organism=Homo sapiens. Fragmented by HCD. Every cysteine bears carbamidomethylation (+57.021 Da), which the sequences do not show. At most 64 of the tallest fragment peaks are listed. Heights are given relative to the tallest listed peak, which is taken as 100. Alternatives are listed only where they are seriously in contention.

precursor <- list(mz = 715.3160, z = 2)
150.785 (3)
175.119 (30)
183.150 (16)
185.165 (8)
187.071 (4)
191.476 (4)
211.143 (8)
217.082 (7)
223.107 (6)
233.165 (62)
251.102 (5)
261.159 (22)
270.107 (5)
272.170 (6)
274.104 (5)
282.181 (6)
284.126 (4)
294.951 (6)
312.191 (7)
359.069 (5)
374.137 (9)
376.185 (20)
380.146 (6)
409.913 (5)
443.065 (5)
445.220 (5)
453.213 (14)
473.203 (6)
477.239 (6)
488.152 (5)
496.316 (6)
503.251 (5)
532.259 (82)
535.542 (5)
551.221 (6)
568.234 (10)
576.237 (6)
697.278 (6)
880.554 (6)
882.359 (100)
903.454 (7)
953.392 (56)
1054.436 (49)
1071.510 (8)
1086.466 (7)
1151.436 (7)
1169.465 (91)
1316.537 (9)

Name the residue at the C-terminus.
R, arginine.

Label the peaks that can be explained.
175.119 y1 +R, 453.213 y3 +YD, 568.234 y4 +D, 697.278 y5 +E, 882.359 y7 +GQ, 953.392 y8 +A, 1054.436 y9 +T, 1169.465 y10 +D, 1316.537 y11 +F, 261.159 b2 +LF, 376.185 b3 +D, 477.239 b4 +T, 576.237 y10-H2O++, 233.165 a2, 217.082 int. DT

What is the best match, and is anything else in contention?
LFDTAGQEDYDR
ID confidence: 99%
Alternative assignments: none

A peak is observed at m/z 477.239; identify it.
m/z 477.239 corresponds to b4, i.e. the first 4 residues (LFDT), charge 1+.